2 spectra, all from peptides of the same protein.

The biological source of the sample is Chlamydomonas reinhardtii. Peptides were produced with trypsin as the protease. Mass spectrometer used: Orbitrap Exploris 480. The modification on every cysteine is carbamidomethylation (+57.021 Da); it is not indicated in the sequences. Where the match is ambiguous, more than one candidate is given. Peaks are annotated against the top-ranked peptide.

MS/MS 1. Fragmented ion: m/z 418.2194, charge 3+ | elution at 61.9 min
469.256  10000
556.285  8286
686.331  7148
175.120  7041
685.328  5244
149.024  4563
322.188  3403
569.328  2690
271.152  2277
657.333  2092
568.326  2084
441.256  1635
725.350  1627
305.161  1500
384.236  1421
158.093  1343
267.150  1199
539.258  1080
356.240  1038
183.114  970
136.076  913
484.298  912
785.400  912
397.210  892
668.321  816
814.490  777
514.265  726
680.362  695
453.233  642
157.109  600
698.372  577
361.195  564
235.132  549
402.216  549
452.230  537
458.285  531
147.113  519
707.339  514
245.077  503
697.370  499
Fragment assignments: y3 (469.256) | b5 (556.285) | y1 (175.120) | b6 (685.328) | y2 (322.188) | b2 (271.152) | a6 (657.333) | y4 (568.326) | b4 (441.256) | y2-NH3 (305.161) | b3 (384.236) | y1-NH3 (158.093) | b5-NH3 (539.258) | a3 (356.240) | y1-H2O (157.109) | y3^2 (235.132) | y3-NH3 (452.230) | int. DE (245.077) | y5 (697.370)
Rank 1: RNLGDEVFFR
How sure: confident

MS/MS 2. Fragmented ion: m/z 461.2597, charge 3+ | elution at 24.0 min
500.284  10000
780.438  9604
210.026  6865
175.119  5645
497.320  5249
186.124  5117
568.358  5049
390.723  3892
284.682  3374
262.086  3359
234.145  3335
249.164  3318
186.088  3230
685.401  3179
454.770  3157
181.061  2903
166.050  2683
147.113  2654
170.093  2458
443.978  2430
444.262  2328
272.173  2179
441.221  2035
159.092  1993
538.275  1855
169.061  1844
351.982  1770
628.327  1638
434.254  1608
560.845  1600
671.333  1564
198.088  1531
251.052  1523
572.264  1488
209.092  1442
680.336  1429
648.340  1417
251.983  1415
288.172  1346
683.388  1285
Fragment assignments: y7 (780.438) | y1 (175.119) | y4 (497.320) | y5 (568.358) | y7^2 (390.723) | y5^2 (284.682) | b2 (262.086) | y4^2 (249.164) | y8^2 (454.770) | y2 (272.173) | y10^2 (560.845) | b2-CH4SO (198.088) | y6 (683.388)
Rank 1: NM(ox)VIKPDAPKPR
How sure: confident

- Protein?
  Protoporphyrinogen oxidase (Ppx1, Q9T0P9).

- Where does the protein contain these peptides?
  RNLGDEVFFR (223-232), NMVIKPDAPKPR (478-489).

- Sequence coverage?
  Residue count: 22 covered of 563 total (4%).